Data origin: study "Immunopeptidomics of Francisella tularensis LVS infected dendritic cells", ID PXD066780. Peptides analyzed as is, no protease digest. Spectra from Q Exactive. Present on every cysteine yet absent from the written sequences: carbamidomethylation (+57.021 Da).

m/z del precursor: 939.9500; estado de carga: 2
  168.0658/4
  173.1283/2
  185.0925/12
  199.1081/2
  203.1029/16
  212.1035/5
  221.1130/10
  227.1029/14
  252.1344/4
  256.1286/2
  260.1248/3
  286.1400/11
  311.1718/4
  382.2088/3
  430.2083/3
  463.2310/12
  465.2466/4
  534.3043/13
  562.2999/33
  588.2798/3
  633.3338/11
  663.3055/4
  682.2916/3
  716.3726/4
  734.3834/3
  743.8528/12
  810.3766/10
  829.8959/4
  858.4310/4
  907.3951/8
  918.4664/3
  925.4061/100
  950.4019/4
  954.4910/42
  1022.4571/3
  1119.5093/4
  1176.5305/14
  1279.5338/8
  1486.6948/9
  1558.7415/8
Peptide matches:
* KFGNSEFDPPGPNVATTT - probable
Chemical formula: C83H123N21O29
Calculated mass: 1877.8796 Da
Intensity explained: 73%
Protein's organism: Mus musculus
Order taken from the database: K1-E6, P12-V14, A15-T16
Assignments: b8 925.41; y10 954.49; int(PPGPNV) 562.30; y2-H2O 203.10; b11 1176.53; b14++ 743.85; int(PPGPN) 463.23; b7 810.38; y2 221.11; b14 1486.69; b8-H2O 907.40; int(PN) 212.10; int(PGPNV) 465.25; int(PNV) 311.17; b6 663.31; int(PPG) 252.13; b10 1119.51; b16++ 829.90; b9 1022.46; int(PNVA) 382.21; b4-NH3 430.21